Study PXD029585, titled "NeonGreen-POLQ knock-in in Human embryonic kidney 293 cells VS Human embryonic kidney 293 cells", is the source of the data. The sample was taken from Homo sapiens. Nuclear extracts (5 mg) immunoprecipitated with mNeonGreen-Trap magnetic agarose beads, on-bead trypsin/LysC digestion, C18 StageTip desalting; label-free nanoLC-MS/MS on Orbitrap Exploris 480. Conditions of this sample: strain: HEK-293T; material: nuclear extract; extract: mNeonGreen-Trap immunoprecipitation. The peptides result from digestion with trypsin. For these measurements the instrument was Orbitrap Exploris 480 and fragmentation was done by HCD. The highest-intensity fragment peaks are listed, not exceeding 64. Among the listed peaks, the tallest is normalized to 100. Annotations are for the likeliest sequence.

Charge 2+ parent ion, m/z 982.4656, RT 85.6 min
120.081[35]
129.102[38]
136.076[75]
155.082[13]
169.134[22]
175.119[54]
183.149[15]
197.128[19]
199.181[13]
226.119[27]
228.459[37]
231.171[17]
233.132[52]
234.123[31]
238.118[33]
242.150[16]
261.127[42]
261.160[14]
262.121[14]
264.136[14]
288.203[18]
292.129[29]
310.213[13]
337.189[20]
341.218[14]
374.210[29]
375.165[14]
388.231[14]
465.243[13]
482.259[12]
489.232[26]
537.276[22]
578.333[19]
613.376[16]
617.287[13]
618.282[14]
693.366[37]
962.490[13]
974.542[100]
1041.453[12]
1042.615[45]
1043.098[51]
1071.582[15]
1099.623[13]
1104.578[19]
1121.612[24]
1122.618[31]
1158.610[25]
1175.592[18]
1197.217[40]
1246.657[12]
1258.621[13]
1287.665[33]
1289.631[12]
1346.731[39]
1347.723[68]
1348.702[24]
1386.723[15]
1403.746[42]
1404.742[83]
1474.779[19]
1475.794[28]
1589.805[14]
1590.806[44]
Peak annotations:
  231.171 y2 +LV
  292.129 b2 +QY
  1041.453 b8
  341.218 y3-H2O
  375.165 b3-H2O
  489.232 b4-NH3
  617.287 b5-H2O
  618.282 b5-NH3
  264.136 a2
  136.076 imm Y
Candidates, best first: {"QYTIEYDQISGSGYQLV": 0.60, "something unlisted": 0.40}
Observed mass: 1962.917 Da
Probable co-eluting peptide: M[Oxidation]LLDAGPQFPAIGVGSFAR (2+), giving y1 175.119, b2 261.127, b3 374.210, y5 537.276, y7 693.366, y10 974.542, y11 1121.612, y14 1403.746, y15 1474.779, y16 1589.805